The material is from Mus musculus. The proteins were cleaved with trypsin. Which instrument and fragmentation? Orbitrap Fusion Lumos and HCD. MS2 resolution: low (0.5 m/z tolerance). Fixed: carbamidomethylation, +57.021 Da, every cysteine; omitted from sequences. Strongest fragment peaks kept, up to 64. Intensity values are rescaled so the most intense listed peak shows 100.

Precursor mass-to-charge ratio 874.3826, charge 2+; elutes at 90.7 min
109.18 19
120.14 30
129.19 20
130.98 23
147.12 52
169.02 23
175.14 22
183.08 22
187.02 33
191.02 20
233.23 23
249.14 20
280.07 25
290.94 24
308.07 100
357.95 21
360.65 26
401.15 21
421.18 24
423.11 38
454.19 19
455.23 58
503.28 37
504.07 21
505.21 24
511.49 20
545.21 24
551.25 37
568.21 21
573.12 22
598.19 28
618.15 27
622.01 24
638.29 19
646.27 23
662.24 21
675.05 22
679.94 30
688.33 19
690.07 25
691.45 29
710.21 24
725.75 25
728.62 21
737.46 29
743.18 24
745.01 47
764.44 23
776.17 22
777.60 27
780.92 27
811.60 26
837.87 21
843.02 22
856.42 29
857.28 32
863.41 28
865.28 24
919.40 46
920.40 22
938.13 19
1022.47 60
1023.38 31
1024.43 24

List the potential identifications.
FCM(ox)ISAPFCDSQLR
Reliability: 99%
Other possibilities: -

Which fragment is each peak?
ion	m/z
y1 +R	175.14
y4 +SQL	503.28
y8	1022.47
b2 +FC	308.07
b3 +M(ox)	455.23
b4 +I	568.21
a2	280.07
precursor-H2O²⁺	865.28
y8 iso1	1023.38

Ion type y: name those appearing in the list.
y1, y4 and y8.

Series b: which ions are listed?
b2, b3 and b4.

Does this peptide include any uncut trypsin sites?
Count: 0.

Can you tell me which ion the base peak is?
That's b2 at m/z 308.07, in other words the first 2 residues (FC), charge 1+.